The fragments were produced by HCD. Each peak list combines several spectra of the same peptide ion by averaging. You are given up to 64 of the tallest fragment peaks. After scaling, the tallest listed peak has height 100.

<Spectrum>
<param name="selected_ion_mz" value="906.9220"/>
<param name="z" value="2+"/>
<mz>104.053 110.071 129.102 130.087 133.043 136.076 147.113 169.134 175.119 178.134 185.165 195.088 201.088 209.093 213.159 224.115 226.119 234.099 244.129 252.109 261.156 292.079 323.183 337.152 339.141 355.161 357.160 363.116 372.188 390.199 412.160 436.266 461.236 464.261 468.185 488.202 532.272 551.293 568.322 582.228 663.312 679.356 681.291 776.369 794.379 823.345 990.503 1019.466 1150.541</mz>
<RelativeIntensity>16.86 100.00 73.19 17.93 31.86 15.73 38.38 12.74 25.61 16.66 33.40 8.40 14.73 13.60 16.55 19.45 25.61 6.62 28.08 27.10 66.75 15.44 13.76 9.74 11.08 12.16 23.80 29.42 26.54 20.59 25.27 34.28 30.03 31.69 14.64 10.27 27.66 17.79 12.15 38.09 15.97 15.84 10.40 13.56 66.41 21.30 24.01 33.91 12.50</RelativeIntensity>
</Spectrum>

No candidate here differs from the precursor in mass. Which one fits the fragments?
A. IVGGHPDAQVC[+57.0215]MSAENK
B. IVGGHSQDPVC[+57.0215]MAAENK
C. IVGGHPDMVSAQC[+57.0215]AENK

The answer is B.

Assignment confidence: secure
Annotation:
  147.113 y1
  261.156 y2
  390.199 y3
  461.236 y4
  532.272 y5
  663.312 y6
  823.345 y7
  1019.466 y9
  213.159 b2
  464.261 b5
  551.293 b6
  679.356 b7
  794.379 b8
  990.503 b10
  1150.541 b11
  129.102 y1-H2O
  130.087 y1-NH3
  244.129 y2-NH3
  372.188 y3-H2O
  776.369 b8-H2O
  185.165 a2
  436.266 a5
  195.088 int. GH
  201.088 int. AE
  252.109 int. GGH
  292.079 int. C[+57.0215]M
  339.141 int. GGHS
  357.160 int. PVC[+57.0215]
  363.116 int. C[+57.0215]MA
  468.185 int. HSQD
  488.202 int. PVC[+57.0215]M
  104.053 immonium M
  110.071 immonium H
  133.043 immonium C(cam)